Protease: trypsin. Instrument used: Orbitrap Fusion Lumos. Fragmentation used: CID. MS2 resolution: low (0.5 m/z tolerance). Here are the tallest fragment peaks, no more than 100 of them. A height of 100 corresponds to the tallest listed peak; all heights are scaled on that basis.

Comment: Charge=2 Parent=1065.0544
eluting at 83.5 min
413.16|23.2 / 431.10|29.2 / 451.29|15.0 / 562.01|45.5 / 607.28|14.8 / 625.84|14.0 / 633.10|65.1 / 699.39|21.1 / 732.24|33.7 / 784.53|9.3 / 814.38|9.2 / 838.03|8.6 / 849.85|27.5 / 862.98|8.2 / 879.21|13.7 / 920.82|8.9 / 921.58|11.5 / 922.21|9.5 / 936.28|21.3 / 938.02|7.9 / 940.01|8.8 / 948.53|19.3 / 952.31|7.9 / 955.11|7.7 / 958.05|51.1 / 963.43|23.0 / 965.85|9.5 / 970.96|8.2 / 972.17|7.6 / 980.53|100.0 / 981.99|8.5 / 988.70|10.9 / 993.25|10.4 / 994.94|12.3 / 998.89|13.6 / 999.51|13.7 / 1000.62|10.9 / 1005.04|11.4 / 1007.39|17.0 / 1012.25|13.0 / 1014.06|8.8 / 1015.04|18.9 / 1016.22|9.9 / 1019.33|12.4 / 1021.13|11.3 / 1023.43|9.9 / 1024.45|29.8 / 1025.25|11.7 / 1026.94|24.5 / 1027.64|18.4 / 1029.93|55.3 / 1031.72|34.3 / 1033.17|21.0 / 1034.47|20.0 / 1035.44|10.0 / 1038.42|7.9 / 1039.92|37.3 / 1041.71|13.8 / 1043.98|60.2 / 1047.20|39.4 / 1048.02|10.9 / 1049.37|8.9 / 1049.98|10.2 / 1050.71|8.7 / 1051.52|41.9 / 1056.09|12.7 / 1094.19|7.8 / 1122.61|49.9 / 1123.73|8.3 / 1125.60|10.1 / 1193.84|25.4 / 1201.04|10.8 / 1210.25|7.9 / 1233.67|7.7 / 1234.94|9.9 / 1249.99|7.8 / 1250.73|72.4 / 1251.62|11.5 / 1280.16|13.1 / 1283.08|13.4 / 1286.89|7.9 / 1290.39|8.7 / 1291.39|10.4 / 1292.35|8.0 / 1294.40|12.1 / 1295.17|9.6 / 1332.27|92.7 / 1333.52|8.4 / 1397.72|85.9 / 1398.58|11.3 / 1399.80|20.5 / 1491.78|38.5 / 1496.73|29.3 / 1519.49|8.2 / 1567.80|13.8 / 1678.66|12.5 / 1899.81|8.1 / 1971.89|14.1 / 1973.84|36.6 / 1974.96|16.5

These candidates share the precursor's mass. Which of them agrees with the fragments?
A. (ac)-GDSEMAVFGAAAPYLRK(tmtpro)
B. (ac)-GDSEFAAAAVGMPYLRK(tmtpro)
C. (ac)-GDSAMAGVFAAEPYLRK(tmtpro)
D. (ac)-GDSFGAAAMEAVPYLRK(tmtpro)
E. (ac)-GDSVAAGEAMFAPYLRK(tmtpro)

A, peptide (ac)-GDSEMAVFGAAAPYLRK(tmtpro). b and y ions with a match: 24 for A, 8 for B, 9 for C, 9 for D and 7 for E.

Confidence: 0.99
Labelled peaks: b4 at 431.10 | y1 at 451.29 | b5 at 562.01 | y2 at 607.28 | y9^2 at 625.84 | b6 at 633.10 | y10^2 at 699.39 | b7 at 732.24 | y12^2 at 784.53 | b8 at 879.21 | b9 at 936.28 | y15^2 at 958.05 | y5 at 980.53 | b10 at 1007.39 | y6 at 1051.52 | p-H2O^2 at 1056.09 | y7 at 1122.61 | y7+i at 1123.73 | y9-NH3 at 1233.67 | y9 at 1250.73 | y9+i at 1251.62 | y10 at 1397.72 | y10+i at 1398.58 | y11 at 1496.73 | y12 at 1567.80 | b16 at 1678.66